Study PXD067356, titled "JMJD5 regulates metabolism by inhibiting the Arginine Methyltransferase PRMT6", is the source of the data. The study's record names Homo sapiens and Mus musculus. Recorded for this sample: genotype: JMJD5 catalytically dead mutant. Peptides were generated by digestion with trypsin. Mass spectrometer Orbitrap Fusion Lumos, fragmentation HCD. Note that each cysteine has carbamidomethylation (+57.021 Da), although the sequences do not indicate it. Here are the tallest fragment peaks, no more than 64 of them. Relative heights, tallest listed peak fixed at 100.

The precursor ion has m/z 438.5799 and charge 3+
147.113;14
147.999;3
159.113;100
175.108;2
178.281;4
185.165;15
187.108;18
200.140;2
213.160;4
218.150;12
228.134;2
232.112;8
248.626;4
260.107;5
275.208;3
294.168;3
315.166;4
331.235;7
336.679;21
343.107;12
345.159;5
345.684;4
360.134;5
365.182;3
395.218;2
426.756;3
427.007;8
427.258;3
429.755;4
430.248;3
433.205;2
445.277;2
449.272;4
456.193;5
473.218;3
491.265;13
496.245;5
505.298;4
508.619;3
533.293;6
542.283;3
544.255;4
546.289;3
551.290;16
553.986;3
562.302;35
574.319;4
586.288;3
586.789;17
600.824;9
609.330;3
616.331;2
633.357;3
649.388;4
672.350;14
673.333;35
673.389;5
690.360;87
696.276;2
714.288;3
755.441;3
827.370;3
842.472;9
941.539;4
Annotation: y(1) +K (147.113), y(2) +K (275.208), y(6) (755.441), y(7) +S (842.472), y(8) +V (941.539), y(9)^2 +C (551.290), y(10)^2 +V (600.824), b(2) +IV (213.160), y(9)-H2O^2 (542.283), a(2) (185.165)
Likeliest peptide: IVCVSHETIKK
Confidence: 0.90
Modifications: only the fixed ones | Elemental formula: C57H100N16O17S | Calculated monoisotopic mass: 1312.7173 Da | Mass error: +0.4 ppm | Intensity explained: 13% | Residues whose order the peaks leave open: H6-I9